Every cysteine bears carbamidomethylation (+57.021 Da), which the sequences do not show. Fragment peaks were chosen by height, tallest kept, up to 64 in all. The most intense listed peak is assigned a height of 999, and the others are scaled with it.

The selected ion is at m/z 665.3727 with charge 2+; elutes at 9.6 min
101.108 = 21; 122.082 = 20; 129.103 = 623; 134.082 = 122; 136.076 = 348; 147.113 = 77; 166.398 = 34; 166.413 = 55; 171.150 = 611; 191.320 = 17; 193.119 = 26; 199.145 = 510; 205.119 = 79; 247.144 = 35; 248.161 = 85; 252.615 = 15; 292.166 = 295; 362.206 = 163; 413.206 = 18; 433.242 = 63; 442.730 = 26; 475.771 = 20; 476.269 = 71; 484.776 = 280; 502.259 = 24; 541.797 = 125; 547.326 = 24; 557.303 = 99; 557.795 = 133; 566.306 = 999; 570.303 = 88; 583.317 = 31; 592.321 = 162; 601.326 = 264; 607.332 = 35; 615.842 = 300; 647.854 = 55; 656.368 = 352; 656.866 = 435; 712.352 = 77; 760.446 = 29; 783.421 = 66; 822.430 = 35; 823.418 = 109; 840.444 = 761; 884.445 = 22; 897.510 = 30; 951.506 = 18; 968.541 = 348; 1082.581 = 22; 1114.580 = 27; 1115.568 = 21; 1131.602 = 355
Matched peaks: 147.113 y1, 248.161 y2, 433.242 y4, 570.303 y5, 783.421 y7, 840.444 y8, 1131.602 y10, 566.306 y10(2+), 615.842 y11(2+), 199.145 b2, 362.206 b3, 547.326 b5, 760.446 b7, 897.510 b8, 968.541 b9, 484.776 b9(2+), 1082.581 b10, 541.797 b10(2+), 592.321 b11(2+), 129.103 y1-H2O, 822.430 y8-H2O, 823.418 y8-NH3, 1114.580 y10-NH3, 557.303 y10-H2O(2+), 557.795 y10-NH3(2+), 607.332 y11-NH3(2+), 475.771 b9-H2O(2+), 583.317 b11-H2O(2+), 171.150 a2, 656.368 prec-H2O(2+), 656.866 prec-NH3(2+), 292.166 int(YK), 101.108 immonium K, 136.076 immonium Y
Proposed sequence: VVYKGGRHANTK
Match confidence: almost certain, 99%
Elemental formula: C58H96N20O16
Monoisotopic mass: 1328.7313 Da
Precursor mass error: -0.4 ppm
Explained intensity: 88%
Bonds covered: 10 of 11
Taxon: Homo sapiens
Precursor neutral mass: 1328.731 Da
Order not shown by the fragments: G6-R7

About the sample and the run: The sample was taken from Homo sapiens. Experimental condition: material: cells; extract: HLA class I bound peptides (immunoprecipitation); method: Q Exactive. Acquired with HCD fragmentation.